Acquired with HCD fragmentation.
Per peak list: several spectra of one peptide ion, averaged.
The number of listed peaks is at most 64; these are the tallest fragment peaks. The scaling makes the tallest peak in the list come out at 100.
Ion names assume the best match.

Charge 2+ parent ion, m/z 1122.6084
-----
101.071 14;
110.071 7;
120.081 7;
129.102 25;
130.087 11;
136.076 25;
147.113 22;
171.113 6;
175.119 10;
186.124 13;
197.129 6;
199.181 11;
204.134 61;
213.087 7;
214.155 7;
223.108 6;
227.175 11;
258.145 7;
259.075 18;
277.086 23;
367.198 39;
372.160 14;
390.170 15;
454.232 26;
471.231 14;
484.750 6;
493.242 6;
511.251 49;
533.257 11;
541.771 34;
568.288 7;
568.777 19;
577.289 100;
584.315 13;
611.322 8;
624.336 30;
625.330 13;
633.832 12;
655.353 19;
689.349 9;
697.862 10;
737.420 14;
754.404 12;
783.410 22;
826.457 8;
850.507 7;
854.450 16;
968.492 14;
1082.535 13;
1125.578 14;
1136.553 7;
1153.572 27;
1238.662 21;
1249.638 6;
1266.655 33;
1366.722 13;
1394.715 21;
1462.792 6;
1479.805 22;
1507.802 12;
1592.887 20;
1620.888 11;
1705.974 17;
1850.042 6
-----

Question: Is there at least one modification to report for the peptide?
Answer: No, none to report.

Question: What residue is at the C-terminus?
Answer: Lysine, symbol K.

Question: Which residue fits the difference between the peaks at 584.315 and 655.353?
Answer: The spacing of 71.038 matches alanine (A), whose residue mass is 71.037.

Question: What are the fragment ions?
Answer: 147.11 = y1 +K; 204.13 = y2 +G; 367.20 = y3 +Y; 454.23 = y4 +S; 511.25 = y5 +G; 624.34 = y6 +L; 737.42 = y7 +L; 850.51 = y8 +L; 471.23 = b4; 584.32 = b5 +L; 655.35 = b6 +A; 783.41 = b7 +Q; 854.45 = b8 +A; 968.49 = b9 +N; 1082.54 = b10 +N; 541.77 = b10 2+; 1153.57 = b11 +A; 577.29 = b11 2+; 1266.66 = b12 +L; 633.83 = b12 2+; 1394.72 = b13 +Q; 697.86 = b13 2+; 1507.80 = b14 +L; 754.40 = b14 2+; 1620.89 = b15 +L; 129.10 = y1-H2O; 130.09 = y1-NH3; 186.12 = y2-H2O; 493.24 = y5-H2O; 533.26 = b10-NH3 2+; 1136.55 = b11-NH3; 568.29 = b11-H2O 2+; 568.78 = b11-NH3 2+; 1249.64 = b12-NH3; 689.35 = b13-NH3 2+; 826.46 = a8; 1125.58 = a11; 1238.66 = a12; 1366.72 = a13; 1479.81 = a14; 1592.89 = a15; 171.11 = int LG; 199.18 = int LL-CO; 227.18 = int LL; 258.15 = int LGS; 101.07 = Q immonium; 136.08 = Y immonium; 625.33 = y6 isotope

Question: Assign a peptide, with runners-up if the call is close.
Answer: RQGELAQANNALQLLLGSYGK
Chance of being right: 99%